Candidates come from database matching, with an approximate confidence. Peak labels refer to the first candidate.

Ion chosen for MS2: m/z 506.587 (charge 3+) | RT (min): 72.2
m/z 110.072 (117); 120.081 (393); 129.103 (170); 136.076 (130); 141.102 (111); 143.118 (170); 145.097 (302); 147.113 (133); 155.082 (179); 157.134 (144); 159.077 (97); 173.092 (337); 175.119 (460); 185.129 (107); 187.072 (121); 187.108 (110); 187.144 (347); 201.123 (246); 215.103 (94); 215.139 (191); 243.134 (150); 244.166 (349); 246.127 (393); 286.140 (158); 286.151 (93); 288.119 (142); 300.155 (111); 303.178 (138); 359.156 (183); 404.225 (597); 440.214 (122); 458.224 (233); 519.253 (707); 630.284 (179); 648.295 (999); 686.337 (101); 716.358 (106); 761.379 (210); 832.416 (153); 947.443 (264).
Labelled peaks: a2 = 145.097, b2-H2O = 155.082, internal AL-CO = 157.134, internal AD-CO = 159.077, b2 = 173.092, y1 = 175.119, internal AL = 185.129, internal AD = 187.072, internal DV-CO = 187.108, internal DV = 215.103, internal LE-CO = 215.139, internal LE = 243.134, internal ADV = 286.140, y2-NH3 = 286.151, internal TAD = 288.119, internal IDA = 300.155, y2 = 303.178, b4 = 359.156, y3 = 404.225, b5-H2O = 440.214, b5 = 458.224, y4 = 519.253, y5-H2O = 630.284, y5 = 648.295, b7 = 686.337, y6 = 761.379, y7 = 832.416, y8 = 947.443
Peptide call: ATADVIDALEDTQR (0.99)
Elemental formula: C62H104N18O26 | Calculated mass: 1516.7369 Da | Share of listed intensity explained: 71% | Bond coverage: 11 of 13 | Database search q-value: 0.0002 | Order not fixed by the main ion series: A1-T2, A3-D4

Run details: Digestion: trypsin. For these measurements the instrument was Q Exactive.